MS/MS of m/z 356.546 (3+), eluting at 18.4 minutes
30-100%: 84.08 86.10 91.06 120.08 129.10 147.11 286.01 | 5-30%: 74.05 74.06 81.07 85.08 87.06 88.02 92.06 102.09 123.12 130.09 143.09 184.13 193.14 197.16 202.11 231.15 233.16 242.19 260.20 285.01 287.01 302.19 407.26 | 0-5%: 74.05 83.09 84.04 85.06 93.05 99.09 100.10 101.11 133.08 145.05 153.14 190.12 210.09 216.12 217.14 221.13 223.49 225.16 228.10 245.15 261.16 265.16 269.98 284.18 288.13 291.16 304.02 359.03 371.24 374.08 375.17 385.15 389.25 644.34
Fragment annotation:
147.11 → y1
74.06 → y1^2+
260.20 → y2
407.26 → y3
242.19 → b2
389.25 → b3
129.10 → y1-H2O
130.09 → y1-NH3
225.16 → b2-NH3
371.24 → b3-H2O
644.34 → b6-NH3
101.11 → a1
84.08 → imm K-NH3
86.10 → imm L/I
87.06 → imm N
120.08 → imm F
Hits:
1. KLFNGTFLK | 98%
Elemental formula: C52H82N12O12
Monoisotopic mass: 1066.6175 Da
Explained intensity: 49%
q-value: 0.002
Protein: Vacuolar fusion protein CCZ1 homolog (CCZ1, P86791)
Residues: 146-154
Neutral mass: 1066.616 Da

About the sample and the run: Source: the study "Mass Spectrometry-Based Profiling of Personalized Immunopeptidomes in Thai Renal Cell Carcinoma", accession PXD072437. Sample: Homo sapiens. Sample details: material: kidney tumour tissue; clinical group: renal cell carcinoma; extract: HLA class I immunopeptides (W6/32 immunoprecipitation); fraction: 5. The peptides went into the measurement without being digested by a protease. Measurements were performed with Q Exactive HF as the instrument.